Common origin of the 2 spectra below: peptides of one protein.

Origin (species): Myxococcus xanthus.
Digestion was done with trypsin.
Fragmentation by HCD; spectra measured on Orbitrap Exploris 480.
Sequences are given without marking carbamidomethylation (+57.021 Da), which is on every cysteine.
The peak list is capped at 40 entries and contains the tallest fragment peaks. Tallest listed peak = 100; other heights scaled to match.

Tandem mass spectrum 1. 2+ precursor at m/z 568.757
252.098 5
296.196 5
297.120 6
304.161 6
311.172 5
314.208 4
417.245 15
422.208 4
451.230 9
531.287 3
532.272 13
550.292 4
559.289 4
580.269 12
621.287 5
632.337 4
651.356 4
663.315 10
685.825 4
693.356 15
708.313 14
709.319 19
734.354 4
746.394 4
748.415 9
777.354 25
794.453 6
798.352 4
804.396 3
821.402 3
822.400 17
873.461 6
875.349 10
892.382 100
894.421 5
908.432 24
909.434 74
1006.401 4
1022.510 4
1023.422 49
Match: IMDNMDLER [confident]
Fragment matches: {"304.161": "y2", "417.245": "y3", "532.272": "y4", "663.315": "y5", "777.354": "y6", "892.382": "y7", "1023.422": "y8", "875.349": "y7-NH3", "1006.401": "y8-NH3"}

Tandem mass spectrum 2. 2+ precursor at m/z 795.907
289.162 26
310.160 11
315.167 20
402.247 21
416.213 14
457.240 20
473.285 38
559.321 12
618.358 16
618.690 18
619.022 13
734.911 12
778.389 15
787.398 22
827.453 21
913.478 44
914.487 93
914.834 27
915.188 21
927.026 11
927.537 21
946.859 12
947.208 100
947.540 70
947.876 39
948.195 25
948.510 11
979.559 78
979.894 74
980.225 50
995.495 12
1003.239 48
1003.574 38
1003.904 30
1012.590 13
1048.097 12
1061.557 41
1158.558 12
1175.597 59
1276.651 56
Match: SNLTNFSK(+226.08)ALNR [fairly confident]
Fragment matches: {"289.162": "y2", "402.247": "y3", "473.285": "y4", "827.453": "y5", "914.487": "y6", "1061.557": "y7", "1175.597": "y8", "1276.651": "y9", "315.167": "b3", "416.213": "b4", "787.398": "precursor-NH3++"}

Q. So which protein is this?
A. Elongation factor G 1 (fusA1, Q1D9P5).

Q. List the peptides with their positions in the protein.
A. IMDNMDLER (52-60), SNLTNFSKALNR (418-429).

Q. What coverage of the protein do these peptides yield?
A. Together they cover 21 out of 704 residues (3%).